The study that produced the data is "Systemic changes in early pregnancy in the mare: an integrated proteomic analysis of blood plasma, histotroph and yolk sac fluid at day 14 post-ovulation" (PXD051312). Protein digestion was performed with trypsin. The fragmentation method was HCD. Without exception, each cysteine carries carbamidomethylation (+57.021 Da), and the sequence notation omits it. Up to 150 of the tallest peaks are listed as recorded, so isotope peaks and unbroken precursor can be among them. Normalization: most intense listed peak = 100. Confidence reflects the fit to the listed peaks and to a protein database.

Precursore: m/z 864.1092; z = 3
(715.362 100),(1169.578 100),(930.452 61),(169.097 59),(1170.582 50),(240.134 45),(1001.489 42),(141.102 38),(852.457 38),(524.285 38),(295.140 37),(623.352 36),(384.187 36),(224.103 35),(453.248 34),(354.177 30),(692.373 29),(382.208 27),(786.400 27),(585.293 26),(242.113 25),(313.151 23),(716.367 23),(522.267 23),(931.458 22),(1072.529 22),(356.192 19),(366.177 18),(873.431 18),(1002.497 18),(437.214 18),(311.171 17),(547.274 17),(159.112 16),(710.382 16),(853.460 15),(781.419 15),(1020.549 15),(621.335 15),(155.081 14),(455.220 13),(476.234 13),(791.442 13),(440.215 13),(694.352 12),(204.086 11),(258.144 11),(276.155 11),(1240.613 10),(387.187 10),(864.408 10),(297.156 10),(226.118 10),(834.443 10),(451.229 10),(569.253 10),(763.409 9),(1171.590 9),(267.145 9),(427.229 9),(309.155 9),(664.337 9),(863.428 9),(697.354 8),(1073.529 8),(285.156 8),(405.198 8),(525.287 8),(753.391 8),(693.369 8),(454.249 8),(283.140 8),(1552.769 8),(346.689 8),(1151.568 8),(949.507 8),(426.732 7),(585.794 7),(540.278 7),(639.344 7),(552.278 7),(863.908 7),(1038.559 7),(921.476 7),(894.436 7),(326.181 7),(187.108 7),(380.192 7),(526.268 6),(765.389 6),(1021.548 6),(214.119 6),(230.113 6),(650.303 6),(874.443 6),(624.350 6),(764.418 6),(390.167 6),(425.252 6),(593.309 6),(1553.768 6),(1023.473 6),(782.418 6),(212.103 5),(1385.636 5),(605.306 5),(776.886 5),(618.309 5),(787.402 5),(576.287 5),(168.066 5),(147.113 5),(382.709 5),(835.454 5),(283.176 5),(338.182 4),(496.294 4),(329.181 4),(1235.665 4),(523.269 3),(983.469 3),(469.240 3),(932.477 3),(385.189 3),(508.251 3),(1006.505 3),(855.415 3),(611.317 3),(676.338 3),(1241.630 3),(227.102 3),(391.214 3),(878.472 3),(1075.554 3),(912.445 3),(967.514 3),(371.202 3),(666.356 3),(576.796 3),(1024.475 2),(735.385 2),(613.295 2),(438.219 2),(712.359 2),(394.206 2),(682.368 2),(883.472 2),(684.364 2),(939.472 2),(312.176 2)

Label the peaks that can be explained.
147.11,y1
276.16,y2
405.20,y3
476.23,y4
547.27,y5
618.31,y6
715.36,y7
786.40,y8
873.43,y9
930.45,y10
1001.49,y11
1072.53,y12
1169.58,y13
585.29,y13^2+
1240.61,y14
1552.77,y18
776.89,y18^2+
187.11,b2
469.24,b6
540.28,b7
639.34,b8
710.38,b9
967.51,b12
1038.56,b13
258.14,y2-H2O
387.19,y3-H2O
697.35,y7-H2O
855.42,y9-H2O
912.45,y10-H2O
1151.57,y13-H2O
576.29,y13-H2O^2+
169.10,b2-H2O
394.21,b5-H2O
451.23,b6-H2O
522.27,b7-H2O
621.34,b8-H2O
692.37,b9-H2O
791.44,b10-H2O
878.47,b11-H2O
949.51,b12-H2O
1020.55,b13-H2O
159.11,a2
155.08,internal PG
212.10,internal SAA-H2O
214.12,internal AAA
224.10,internal PGS-H2O
226.12,internal PAG
230.11,internal SAA
240.13,internal AAP
242.11,internal PGS
283.14,internal PAGG
285.16,internal GGAV
297.16,internal AAPG
311.17,internal AAPA
313.15,internal APGS
329.18,internal AVSA
354.18,internal PAGGA
384.19,internal PGSAA
440.22,internal PAAAE
453.25,internal PAGGAV
569.25,internal PAAAEE
312.18,internal AAPA isotope
385.19,internal PGSAA isotope
454.25,internal PAGGAV isotope
523.27,b7-H2O isotope
585.79,y13^2+ isotope
716.37,y7 isotope
787.40,y8 isotope
931.46,y10 isotope
1002.50,y11 isotope
1021.55,b13-H2O isotope
1073.53,y12 isotope
1170.58,y13 isotope
1171.59,y13 2nd isotope
1553.77,y18 isotope

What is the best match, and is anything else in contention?
SVPAGGAVAVSAAPGSAAPAAGSAPAAAEEK (confident)